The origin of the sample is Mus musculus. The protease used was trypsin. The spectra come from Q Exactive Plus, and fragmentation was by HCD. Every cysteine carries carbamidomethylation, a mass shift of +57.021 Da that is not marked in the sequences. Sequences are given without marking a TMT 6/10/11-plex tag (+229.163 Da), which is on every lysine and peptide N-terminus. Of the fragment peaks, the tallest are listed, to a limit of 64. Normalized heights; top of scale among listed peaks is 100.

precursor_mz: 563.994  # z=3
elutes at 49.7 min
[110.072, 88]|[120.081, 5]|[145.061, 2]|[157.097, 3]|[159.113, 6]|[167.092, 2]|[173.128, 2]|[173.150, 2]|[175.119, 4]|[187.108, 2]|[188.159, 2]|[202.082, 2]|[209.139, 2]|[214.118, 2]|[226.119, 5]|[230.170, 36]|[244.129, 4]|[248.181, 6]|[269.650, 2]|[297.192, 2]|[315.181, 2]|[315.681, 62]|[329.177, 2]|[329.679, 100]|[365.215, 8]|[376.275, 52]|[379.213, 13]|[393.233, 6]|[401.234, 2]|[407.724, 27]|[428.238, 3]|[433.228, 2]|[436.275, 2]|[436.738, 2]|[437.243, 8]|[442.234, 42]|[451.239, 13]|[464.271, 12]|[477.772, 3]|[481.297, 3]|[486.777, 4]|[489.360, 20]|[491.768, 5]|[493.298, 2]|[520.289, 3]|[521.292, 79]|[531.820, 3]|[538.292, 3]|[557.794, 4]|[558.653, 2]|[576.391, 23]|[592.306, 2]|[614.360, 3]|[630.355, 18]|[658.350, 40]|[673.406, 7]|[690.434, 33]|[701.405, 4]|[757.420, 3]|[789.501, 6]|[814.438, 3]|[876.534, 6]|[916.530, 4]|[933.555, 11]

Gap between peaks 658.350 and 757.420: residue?
The difference is 99.070, which corresponds to valine (V), residue mass 99.068.

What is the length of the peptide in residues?
Peptide length = 12 residues.

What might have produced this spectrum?
YAGHVGSVNSIK, probability 0.99

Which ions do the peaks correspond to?
110.072	imm(H)
145.061	int GS
157.097	int VG
159.113	int SV-28
187.108	int SV
202.082	int NS
214.118	int VN
226.119	int VGS-18
230.170	whole tag
244.129	int VGS
329.679	b4^2
376.275	y1
379.213	b5^2
393.233	b1
407.724	b6^2
436.275	a2
442.234	b7-18^2
451.239	b7^2
464.271	b2
489.360	y2
491.768	b8-18^2
493.298	a3
521.292	b3
557.794	b9^2
576.391	y3
592.306	b10-18^2
630.355	a4
658.350	b4
673.406	y4-17
690.434	y4
757.420	b5
789.501	y5
814.438	b6
876.534	y6
916.530	y7-17
933.555	y7

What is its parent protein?
WD repeat-containing protein 37 (Wdr37, Q8CBE3), residues 195 to 206.

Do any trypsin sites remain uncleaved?
It has none.

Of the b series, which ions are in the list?
b1, b2, b3, b4, b5, b6, b7 and b9.

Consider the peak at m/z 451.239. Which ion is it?
Ion b7^2 is the peak at m/z 451.239: the first 7 residues (YAGHVGS), charge 2+.